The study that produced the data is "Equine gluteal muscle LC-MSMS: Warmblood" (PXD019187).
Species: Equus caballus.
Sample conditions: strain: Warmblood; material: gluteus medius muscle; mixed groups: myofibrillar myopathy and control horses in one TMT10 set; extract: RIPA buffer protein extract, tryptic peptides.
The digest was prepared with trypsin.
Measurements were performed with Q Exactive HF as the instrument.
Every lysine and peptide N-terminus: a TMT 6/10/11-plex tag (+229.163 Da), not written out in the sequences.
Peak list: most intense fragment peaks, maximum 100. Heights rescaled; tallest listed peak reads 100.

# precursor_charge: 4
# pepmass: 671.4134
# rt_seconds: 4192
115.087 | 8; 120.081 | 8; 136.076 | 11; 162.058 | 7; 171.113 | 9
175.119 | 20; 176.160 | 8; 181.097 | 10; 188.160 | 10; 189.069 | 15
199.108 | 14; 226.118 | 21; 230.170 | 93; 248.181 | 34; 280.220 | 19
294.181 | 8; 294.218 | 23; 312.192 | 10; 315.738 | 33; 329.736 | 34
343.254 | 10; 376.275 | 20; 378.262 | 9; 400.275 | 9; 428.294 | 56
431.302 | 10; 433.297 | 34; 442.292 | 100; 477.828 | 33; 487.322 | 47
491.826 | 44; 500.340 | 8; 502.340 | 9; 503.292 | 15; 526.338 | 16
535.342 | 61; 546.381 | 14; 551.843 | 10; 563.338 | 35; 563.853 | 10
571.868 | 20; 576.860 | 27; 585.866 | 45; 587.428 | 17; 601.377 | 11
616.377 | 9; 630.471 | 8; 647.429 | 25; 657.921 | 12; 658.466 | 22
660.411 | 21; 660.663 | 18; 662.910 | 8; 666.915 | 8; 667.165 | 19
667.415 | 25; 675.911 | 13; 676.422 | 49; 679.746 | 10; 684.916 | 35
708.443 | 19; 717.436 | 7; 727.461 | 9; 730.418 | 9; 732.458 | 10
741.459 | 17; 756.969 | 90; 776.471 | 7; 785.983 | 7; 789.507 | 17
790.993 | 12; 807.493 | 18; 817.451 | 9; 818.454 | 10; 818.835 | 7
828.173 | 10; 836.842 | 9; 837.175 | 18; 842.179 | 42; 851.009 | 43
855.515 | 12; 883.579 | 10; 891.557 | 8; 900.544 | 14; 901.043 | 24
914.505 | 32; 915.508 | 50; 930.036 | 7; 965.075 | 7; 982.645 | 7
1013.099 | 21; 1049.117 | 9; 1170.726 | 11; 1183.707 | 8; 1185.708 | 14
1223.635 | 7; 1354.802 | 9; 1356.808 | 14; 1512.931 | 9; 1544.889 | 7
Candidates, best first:
  KAPQVSTPTLVEIGRTLGK (99%)
Mods: only the fixed ones
Chemical formula: C112[13C]12H215N28[15N]3O33
Calculated mass: 2681.6412 Da
Precursor mass error: -6.2 ppm
Explained intensity: 58%
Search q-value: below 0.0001
Protein: Albumin (ALB, P35747)
Position in protein: 437-455
Species: Equus caballus
Observed mass: 2681.624 Da
Fragment matches:
- y1+, 376.275
- y2+, 433.297
- y3+, 546.381
- y4+, 647.429
- y7++, 487.322
- y8++, 551.843
- y9++, 601.377
- y10++, 657.921
- y11++, 708.443
- y12+, 1512.931
- y12++, 756.969
- y13++, 807.493
- y14++, 851.009
- y15++, 900.544
- y17++, 1013.099
- b1+, 587.428
- b1++, 294.218
- b2+, 658.466
- b2++, 329.736
- b3++, 378.262
- b4+, 883.579
- b4++, 442.292
- b5+, 982.645
- b5++, 491.826
- b6++, 535.342
- b7+, 1170.726
- b7++, 585.866
- b9++, 684.916
- b10++, 741.459
- b11++, 790.993
- b12++, 855.515
- b6-H2O++, 526.338
- b7-H2O++, 576.860
- b9-H2O++, 675.911
- b10-H2O++, 732.458
- a2+, 630.471
- prec-H2O++++, 666.915
- prec-NH3++++, 667.165
- int. IG, 171.113
- int. TP-H2O, 181.097
- int. TP, 199.108
- int. PQ, 226.118
- int. PTL-H2O, 294.181
- int. PTL, 312.192
- tag ion, 230.170
- prec-NH3++++ isotope, 667.415
- y15++ isotope, 901.043